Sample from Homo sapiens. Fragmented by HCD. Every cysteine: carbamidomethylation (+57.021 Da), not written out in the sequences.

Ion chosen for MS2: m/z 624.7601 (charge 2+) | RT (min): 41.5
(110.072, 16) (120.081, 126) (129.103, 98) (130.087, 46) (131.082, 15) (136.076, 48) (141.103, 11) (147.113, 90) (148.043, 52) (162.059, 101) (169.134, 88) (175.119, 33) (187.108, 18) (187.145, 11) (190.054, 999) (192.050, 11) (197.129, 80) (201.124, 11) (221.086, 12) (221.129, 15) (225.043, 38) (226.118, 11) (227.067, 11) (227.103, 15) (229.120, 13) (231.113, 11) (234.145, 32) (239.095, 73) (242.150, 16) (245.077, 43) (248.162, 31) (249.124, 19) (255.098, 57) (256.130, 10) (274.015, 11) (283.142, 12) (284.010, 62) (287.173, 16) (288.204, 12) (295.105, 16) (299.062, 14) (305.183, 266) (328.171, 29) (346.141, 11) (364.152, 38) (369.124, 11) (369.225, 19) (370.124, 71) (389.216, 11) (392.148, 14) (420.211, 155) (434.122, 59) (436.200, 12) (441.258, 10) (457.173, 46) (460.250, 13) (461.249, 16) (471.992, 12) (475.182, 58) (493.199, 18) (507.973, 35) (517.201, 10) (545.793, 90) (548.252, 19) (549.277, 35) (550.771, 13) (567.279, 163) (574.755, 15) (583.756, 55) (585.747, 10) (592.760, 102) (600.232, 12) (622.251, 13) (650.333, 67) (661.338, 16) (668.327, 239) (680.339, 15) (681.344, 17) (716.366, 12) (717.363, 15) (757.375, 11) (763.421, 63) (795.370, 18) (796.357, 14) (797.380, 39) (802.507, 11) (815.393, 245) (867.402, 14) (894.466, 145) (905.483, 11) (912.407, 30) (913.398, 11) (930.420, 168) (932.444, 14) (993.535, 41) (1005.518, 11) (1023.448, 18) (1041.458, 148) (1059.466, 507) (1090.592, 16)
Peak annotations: b(1)+ at 190.054; y(9)+ at 1059.466; y(3)+ at 305.183; y(7)+ at 815.393; y(6)+ at 668.327; y(8)+ at 930.420; y(5)+ at 567.279; y(4)+ at 420.211; y(9)-H2O+ at 1041.458; imm F at 120.081; precursor-CH4SO++ at 592.760; a(1)+ at 162.059; y(1)-H2O+ at 129.103; y(1)+ at 147.113; b(3)-CH4SO+ at 370.124; b(3)+ at 434.122; b(2)-CH4SO+ at 255.098; y(1)-NH3+ at 130.087; internal ED at 245.077; y(7)-H2O+ at 797.380; internal DFT at 364.152; y(2)+ at 248.162; y(8)-H2O+ at 912.407; internal FT at 249.124; y(3)-H2O+ at 287.173; internal FT-CO at 221.129; internal EDF at 392.148; internal DFT-H2O at 346.141; internal FT-H2O at 231.113; y(8)-NH3+ at 913.398; internal ED-H2O at 227.067
Candidate sequences:
1. [Acetyl]-M[Oxidation]EDFTFDGTK (almost certain)
Monoisotopic mass: 1247.5016 Da
Explained intensity: 68%
Backbone bonds with an ion: 9 of 9
Protein: Sulfotransferase 1C4 (SULT1C4, O75897)
Taxon: Homo sapiens
Order taken from the database: none